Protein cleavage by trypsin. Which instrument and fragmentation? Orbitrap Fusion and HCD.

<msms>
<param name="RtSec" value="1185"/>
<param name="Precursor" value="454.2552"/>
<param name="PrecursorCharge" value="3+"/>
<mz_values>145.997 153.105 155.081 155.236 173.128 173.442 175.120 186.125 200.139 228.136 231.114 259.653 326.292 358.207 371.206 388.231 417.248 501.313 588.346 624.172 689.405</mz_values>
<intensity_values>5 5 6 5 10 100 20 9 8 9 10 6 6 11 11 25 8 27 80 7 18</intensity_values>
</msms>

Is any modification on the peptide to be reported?
Nope.

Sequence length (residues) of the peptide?
Its length is 12 residues.

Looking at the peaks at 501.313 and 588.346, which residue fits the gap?
For a gap of 87.033, the match is serine (S), with residue mass 87.032.

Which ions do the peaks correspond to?
y1+ 175.120; y3+ 388.231; y4+ 501.313; y5+ 588.346; y6+ 689.405; b3+ 358.207; y3-NH3+ 371.206; QV-CO internal 200.139; QV internal 228.136

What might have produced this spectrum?
TKQVNTTSLNVR
Est. probability: 0.99
Competing matches: none